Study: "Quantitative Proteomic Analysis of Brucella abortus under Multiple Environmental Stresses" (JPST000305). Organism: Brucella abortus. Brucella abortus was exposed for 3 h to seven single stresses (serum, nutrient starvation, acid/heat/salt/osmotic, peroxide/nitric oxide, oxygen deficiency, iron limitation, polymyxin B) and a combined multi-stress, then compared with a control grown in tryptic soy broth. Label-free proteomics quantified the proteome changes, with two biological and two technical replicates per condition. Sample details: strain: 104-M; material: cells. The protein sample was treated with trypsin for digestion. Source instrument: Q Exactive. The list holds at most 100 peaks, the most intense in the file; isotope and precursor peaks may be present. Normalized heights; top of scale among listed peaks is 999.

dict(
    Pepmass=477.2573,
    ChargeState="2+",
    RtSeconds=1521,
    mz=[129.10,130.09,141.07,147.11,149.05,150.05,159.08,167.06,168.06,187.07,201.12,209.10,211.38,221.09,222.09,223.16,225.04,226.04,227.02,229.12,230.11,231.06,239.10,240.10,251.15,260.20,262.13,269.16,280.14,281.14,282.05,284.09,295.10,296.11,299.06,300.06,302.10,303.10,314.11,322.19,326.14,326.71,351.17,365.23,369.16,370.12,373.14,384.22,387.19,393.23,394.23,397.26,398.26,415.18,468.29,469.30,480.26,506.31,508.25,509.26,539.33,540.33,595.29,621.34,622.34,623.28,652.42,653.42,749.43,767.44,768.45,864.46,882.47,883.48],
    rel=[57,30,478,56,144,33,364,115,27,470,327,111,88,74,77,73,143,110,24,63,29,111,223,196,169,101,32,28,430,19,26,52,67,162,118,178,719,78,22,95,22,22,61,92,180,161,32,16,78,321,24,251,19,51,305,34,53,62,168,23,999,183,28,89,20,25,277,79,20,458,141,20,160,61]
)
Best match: ADDIAAHLK
Estimated confidence: 0.99
Alternative assignments: -
Chemical formula: C41H68N12O14
Precursor mass error: +2.4 ppm
Source protein: CcoO, cytochrome c oxidase, cbb3-type, subunit II (ccoO, Q57EZ8)
Precursor neutral mass: 952.500 Da
Order taken from the database: none
Peaks accounted for: 129.10 = y(1)-H2O; 130.09 = y(1)-NH3; 147.11 = y(1); 159.08 = a(2); 187.07 = b(2); 201.12 = int(DI-CO); 209.10 = int(AH); 223.16 = int(HL-CO); 229.12 = int(DI); 231.06 = int(DD); 251.15 = int(HL); 260.20 = y(2); 280.14 = int(AAH); 281.14 = int(AAH) isotope; 284.09 = b(3)-H2O; 302.10 = b(3); 303.10 = b(3) isotope; 322.19 = int(AHL); 326.71 = y(6)++; 384.22 = y(7)++; 387.19 = a(4); 393.23 = int(IAAH); 394.23 = int(IAAH) isotope; 397.26 = y(3); 398.26 = y(3) isotope; 415.18 = b(4); 468.29 = y(4); 469.30 = y(4) isotope; 539.33 = y(5); 540.33 = y(5) isotope; 652.42 = y(6); 653.42 = y(6) isotope; 749.43 = y(7)-H2O; 767.44 = y(7); 768.45 = y(7) isotope; 864.46 = y(8)-H2O; 882.47 = y(8); 883.48 = y(8) isotope